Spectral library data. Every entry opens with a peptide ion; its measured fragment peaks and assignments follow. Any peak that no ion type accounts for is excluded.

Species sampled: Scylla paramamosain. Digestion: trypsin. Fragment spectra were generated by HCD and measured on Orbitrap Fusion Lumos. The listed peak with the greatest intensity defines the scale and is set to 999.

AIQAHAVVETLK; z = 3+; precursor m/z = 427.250
pk 101.071 96 (Q immonium) / pk 102.055 72 (E immonium) / pk 110.071 911 (H immonium) / pk 129.102 313 (y1-H2O) /
pk 130.086 316 (y1-NH3) / pk 147.113 379 (y1) / pk 157.134 999 (a2) / pk 185.128 88 (b2) /
pk 260.197 175 (y2) / pk 280.140 109 (int(AHA)) / pk 308.172 145 (int(HAV)) / pk 312.155 84 (int(VET-H2O)) /
pk 330.166 79 (int(VET)) / pk 337.161 110 (int(QAH)) / pk 344.217 271 (y3-NH3) / pk 361.244 179 (y3) /
pk 379.209 64 (int(AHAV)) / pk 407.239 54 (int(HAVV)) / pk 408.199 94 (int(QAHA)) / pk 448.763 121 (y8++) /
pk 472.278 59 (y4-H2O) / pk 490.285 107 (y4) / pk 521.282 57 (b5) / pk 589.355 142 (y5) /
pk 688.424 153 (y6) / pk 759.460 227 (y7) / pk 896.520 81 (y8)
How sure: almost certain